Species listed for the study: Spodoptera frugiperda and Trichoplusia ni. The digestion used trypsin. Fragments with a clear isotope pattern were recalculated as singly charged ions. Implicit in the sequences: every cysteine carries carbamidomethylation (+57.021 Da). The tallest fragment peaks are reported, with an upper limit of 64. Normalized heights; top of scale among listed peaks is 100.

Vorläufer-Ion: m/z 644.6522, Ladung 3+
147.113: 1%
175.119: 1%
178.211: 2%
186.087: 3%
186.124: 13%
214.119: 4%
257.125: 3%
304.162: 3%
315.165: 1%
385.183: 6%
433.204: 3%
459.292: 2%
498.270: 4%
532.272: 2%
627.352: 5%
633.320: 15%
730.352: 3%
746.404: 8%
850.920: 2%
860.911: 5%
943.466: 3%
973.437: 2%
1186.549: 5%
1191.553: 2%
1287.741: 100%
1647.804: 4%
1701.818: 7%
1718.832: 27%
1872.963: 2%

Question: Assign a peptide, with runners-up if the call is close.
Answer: NVASRNVSDNELTVEER
ID confidence: 99%

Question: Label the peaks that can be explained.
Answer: 175.119 = y1; 186.124 = a2; 214.119 = b2; 304.162 = y2; 433.204 = y3; 532.272 = y4; 633.320 = y5; 746.404 = y6; 850.920 = y15-H2O 2+; 943.466 = b9; 1186.549 = b11; 1191.553 = y10; 1647.804 = y14; 1701.818 = y15-NH3; 1718.832 = y15

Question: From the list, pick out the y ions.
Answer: y1, y2, y3, y4, y5, y6, y10, y14 and y15.

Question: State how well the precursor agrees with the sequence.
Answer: That is an error of +0.2 ppm, since the calculated m/z is 644.6521.